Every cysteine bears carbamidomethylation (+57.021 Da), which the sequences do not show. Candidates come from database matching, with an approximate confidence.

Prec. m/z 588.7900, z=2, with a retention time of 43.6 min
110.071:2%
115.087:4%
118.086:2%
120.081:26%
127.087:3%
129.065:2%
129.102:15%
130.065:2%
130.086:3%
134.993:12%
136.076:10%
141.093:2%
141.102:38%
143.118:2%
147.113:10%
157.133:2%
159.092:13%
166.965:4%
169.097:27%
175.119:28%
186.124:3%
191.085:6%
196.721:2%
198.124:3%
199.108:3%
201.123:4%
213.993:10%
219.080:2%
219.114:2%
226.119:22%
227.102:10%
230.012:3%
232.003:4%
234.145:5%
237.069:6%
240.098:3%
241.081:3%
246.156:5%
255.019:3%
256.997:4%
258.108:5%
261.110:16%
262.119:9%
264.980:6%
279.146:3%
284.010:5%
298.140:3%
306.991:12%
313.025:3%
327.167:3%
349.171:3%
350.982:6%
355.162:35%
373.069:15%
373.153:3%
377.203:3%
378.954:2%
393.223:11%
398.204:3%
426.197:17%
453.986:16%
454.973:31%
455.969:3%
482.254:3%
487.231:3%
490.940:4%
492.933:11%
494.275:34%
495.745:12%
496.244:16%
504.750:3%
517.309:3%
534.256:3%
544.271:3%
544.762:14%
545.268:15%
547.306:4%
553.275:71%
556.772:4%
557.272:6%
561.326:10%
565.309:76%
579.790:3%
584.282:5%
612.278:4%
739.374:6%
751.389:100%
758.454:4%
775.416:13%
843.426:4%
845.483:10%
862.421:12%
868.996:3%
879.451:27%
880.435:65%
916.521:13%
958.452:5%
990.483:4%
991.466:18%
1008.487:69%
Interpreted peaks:
mz,ion
175.119,y1
246.156,y2
393.223,y3
494.275,y4
565.309,y5
751.389,y6
880.435,y7
1008.487,y8
504.750,y8 2+
553.275,y9 2+
169.097,b2
426.197,b4
612.278,b5
547.306,y5-H2O
862.421,y7-H2O
990.483,y8-H2O
991.466,y8-NH3
495.745,y8-H2O 2+
544.271,y9-H2O 2+
544.762,y9-NH3 2+
279.146,b3-H2O
141.102,a2
398.204,a4
584.282,a5
579.790,parent-H2O 2+
198.124,int(PQ-CO)
219.114,int(FA)
226.119,int(PQ)
258.108,int(QQ(deam))
355.162,int(PQQ(deam))
120.081,F immonium
159.092,W immonium
545.268,y9-NH3 2+ isotope
Putative IDs:
  APQQ(deam)WATFAR (prob. 55%)
  APQ(deam)QWATFAR (prob. 35%)
Localization is not certain.
Observed mass: 1175.565 Da

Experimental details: Sample organism: Homo sapiens. Enzyme used for proteolysis: trypsin. The peptide ions were fragmented by HCD.